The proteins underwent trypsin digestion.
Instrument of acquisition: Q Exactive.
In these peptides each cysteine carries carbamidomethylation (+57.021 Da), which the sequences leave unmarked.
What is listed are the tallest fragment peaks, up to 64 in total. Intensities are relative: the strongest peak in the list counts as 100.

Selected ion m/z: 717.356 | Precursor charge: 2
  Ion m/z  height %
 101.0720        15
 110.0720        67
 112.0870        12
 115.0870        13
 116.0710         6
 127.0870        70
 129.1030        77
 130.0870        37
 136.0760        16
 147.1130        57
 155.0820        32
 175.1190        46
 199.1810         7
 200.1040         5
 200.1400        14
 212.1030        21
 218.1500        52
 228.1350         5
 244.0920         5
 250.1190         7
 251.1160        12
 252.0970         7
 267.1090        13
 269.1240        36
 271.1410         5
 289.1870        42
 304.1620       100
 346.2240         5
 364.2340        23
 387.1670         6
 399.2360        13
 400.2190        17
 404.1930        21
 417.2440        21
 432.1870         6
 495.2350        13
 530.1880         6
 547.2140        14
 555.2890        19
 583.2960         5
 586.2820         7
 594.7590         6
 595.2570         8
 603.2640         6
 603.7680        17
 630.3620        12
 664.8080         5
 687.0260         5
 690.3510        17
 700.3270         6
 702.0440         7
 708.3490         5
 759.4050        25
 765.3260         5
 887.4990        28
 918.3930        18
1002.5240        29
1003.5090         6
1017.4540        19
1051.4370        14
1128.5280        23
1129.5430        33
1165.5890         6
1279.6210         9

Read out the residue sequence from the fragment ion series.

Precursor (2+) at m/z 717.356: neutral mass 1432.697 Da.

y ions read from the C-terminal end; the starting point is water plus a proton (19.018):
y1 147.1130: +128.0952 = K
y2 218.1500: +71.0370 = A
y3 289.1870: +71.0370 = A
y4 417.2440: +128.0570 = Q
y6 630.3620: +213.1180 = perhaps G + R, or N + V (order unknown)
y7 759.4050: +129.0430 = E
y8 887.4990: +128.0940 = K
y9 1002.5240: +115.0250 = D
y10 1165.5890: +163.0650 = Y
y11 1279.6210: +114.0320 = N
The whole peptide (MH+) lies 154.08 above the last y ion, matching perhaps G + P (order unknown)

b series (read from the N-terminus; start 1.007, a proton):
b2 155.0820: +154.0747 = perhaps G + P (order unknown)
b3 269.1240: +114.0420 = N
b4 432.1870: +163.0630 = Y
b5 547.2140: +115.0270 = D
b(n) 918.3930: +371.1790 = a gap (residues unknown)
b(n) 1017.4540: +99.0610 = V

Joining the ladders at b 918.3930 and y 630.3620: 114.04 = N

The steps fix <154.0747>NYDKENVQAAK, where a mass stands for residues that they leave open.

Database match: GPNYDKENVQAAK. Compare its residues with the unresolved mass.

154.0747 = GP (calculated 154.074)
Peptide mass: 1432.695 Da (calculated).

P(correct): 0.99
Interpreted peaks:
ion	m/z
y(1)-H2O	129.10
a(2)	127.09
y(1)	147.11
y(2)	218.15
y(3)	289.19
y(1)-NH3	130.09
b(3)	269.12
b(2)	155.08
y(9)	1002.52
y(8)	887.50
y(7)	759.41
internal PN	212.10
a(4)	404.19
y(4)	417.24
b(9)	1017.45
b(8)	918.39
y(4)-NH3	400.22
Y immonium	136.08
Q immonium	101.07
y(2)-H2O	200.14
b(5)	547.21
y(4)-H2O	399.24
b(3)-H2O	251.12
y(6)	630.36
y(11)	1279.62
b(3)-NH3	252.10
b(4)	432.19
y(10)	1165.59
b(5)-NH3	530.19
internal QA	200.10
y(10)++	583.30
internal VQ	228.14
internal EN	244.09
precursor-H2O++	708.35
internal QAA	271.14